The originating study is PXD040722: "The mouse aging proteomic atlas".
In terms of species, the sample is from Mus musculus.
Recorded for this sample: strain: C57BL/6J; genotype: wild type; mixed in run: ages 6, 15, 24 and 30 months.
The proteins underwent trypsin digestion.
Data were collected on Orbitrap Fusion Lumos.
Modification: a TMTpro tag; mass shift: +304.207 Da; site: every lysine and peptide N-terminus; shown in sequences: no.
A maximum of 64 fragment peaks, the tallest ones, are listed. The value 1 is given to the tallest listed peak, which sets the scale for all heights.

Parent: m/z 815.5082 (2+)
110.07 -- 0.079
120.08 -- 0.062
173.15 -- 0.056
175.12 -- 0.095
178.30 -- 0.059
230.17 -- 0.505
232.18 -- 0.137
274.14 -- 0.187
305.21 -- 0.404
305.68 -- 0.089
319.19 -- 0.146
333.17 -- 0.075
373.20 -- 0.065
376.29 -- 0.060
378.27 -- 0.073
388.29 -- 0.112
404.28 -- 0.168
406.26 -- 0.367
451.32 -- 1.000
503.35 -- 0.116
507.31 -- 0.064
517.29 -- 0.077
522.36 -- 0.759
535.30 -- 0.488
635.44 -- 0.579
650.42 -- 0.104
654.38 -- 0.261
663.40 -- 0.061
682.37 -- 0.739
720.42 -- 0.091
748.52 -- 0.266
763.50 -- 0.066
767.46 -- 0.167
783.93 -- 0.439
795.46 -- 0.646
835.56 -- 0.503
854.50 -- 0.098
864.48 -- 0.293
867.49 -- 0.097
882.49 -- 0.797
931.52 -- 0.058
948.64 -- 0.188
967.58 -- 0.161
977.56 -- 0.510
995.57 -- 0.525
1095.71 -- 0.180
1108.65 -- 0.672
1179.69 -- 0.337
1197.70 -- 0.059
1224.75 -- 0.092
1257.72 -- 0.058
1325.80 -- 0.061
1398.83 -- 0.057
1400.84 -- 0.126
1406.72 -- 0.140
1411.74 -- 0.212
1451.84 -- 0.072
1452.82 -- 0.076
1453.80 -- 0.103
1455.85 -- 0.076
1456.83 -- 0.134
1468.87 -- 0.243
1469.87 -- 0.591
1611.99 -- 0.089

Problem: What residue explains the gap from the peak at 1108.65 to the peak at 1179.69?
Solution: The gap equals 71.04 and corresponds to alanine (A), which has a residue mass of 71.04.

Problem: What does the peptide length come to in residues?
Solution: 9 residues.

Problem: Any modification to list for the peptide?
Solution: No, nothing to report.

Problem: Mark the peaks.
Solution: immonium F = 120.08 | cleaved tag = 305.21 | a1 = 378.27 | b1 = 406.26 | y1 = 451.32 | a2 = 507.31 | b2-H2O = 517.29 | y2 = 522.36 | b2 = 535.30 | y3 = 635.44 | a3 = 654.38 | b3 = 682.37 | y4 = 748.52 | a4 = 767.46 | b4 = 795.46 | y5 = 835.56 | a5 = 854.50 | b5-H2O = 864.48 | b5 = 882.49 | y6 = 948.64 | a6 = 967.58 | b6-H2O = 977.56 | b6 = 995.57 | y7 = 1095.71 | b7 = 1108.65 | b8 = 1179.69 | y8 = 1224.75

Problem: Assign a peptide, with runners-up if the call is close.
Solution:
* TEFLSLLAK | 0.99

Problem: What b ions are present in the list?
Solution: b1, b2, b3, b4, b5, b6, b7 and b8.